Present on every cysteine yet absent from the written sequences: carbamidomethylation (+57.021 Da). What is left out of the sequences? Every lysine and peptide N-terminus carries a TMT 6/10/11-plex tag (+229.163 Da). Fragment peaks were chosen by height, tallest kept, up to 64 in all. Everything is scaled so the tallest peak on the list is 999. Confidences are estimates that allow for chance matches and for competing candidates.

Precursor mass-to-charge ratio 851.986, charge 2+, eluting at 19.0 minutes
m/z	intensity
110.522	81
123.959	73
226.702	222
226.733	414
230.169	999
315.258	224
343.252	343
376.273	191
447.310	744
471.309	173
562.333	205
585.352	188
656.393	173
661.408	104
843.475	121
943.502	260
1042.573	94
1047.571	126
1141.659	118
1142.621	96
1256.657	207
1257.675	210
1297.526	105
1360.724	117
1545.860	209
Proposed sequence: IQNAGTEVVDAK
Probability: 99%
Mods: only the fixed ones
Monoisotopic mass: 1701.9667 Da
Backbone bonds with an ion: 9 of 11
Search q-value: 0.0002
Residues the ladder does not order: G5-E7
Matched peaks: 376.273 (y1), 447.310 (y2), 562.333 (y3), 661.408 (y4), 1047.571 (y8), 1360.724 (y11), 343.252 (b1), 471.309 (b2), 585.352 (b3), 656.393 (b4), 943.502 (b7), 1042.573 (b8), 1141.659 (b9), 1256.657 (b10), 315.258 (a1), 843.475 (parent-17(2+)), 230.169 (tag ion), 1257.675 (b10 M+1)

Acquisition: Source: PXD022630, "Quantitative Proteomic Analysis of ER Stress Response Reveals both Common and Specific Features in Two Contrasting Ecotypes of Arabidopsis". The sample was prepared from Arabidopsis thaliana. Recorded for this sample: material: whole seedlings. Proteins were proteolysed with trypsin. Setup: Q Exactive, HCD.